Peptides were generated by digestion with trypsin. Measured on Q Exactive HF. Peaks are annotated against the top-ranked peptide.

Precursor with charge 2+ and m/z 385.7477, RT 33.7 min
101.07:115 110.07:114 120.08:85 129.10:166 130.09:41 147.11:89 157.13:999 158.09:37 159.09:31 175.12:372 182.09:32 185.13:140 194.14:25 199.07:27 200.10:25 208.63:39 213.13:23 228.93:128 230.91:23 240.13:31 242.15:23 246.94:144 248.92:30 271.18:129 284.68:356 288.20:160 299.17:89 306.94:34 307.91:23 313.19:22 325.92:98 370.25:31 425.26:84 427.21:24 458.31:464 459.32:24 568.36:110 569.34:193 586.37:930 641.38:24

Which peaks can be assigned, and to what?
* 101.07 = immonium Q
* 157.13 = a2
* 158.09 = y1-17
* 175.12 = y1
* 185.13 = b2
* 200.10 = internal QA
* 242.15 = internal IQ
* 271.18 = y2-17
* 288.20 = y2
* 299.17 = internal QAV
* 313.19 = b3
* 370.25 = y3-17
* 458.31 = y4
* 569.34 = y5-17
* 586.37 = y5

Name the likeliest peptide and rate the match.
AIQAVLR
Confidence: 85%
Could also be: none